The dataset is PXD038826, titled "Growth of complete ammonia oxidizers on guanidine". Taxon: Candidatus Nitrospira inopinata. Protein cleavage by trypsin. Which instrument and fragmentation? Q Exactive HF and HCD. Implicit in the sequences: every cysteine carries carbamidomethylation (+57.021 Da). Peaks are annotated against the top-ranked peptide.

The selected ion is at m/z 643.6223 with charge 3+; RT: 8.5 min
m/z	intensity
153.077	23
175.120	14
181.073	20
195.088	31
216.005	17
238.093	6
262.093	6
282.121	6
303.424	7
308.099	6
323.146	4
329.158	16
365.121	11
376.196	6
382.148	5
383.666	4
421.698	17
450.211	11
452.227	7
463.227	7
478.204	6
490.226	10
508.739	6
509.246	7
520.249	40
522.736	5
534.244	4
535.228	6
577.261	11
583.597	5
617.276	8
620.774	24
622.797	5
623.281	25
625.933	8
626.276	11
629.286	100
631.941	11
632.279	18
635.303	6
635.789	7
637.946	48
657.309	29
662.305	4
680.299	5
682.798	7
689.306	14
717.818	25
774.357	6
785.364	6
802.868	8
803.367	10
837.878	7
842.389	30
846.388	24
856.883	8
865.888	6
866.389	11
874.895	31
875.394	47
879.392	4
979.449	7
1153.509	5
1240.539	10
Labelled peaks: y1 = 175.120, y4 = 376.196, y5 = 463.227, y6 = 520.249, y7 = 657.309, y7^2 = 329.158, y8 = 785.364, y9 = 842.389, y9^2 = 421.698, y10 = 979.449, y10^2 = 490.226, y12 = 1153.509, y12^2 = 577.261, y13 = 1240.539, y13^2 = 620.774, y15^2 = 717.818, y16^2 = 774.357, y17^2 = 802.868, y18^2 = 846.388, y19^2 = 874.895, y19^3 = 583.597, b1 = 181.073, b2 = 238.093, b4 = 382.148, b7 = 689.306, y14-H2O^2 = 680.299, y18-NH3^2 = 837.878, y19-H2O^2 = 865.888, y19-NH3^2 = 866.389, b6-H2O = 534.244, b11-H2O^2 = 535.228, a1 = 153.077, parent-NH3^3 = 637.946, int GH = 195.088, int GHS = 282.121, int HGQ = 323.146, y17^2 13C = 803.367, y19^2 13C = 875.394
Call: (+43.01)-HGSGLGHSSSHGQHGSGSGR
P(correct): 90%
Not ruled out: none found
Modifications: carbamylation on the N-terminus | Chemical formula: C74H113N33O29 | Calculated mass: 1927.8382 Da | Error: +3.6 ppm | Share of listed intensity explained: 65% | Bonds covered: 15 of 19 | From protein: Hornerin (HRNR, Q86YZ3) | Taxon: Homo sapiens | Observed mass: 1927.845 Da | Stretches of unproven order: G6-H7, G17-G19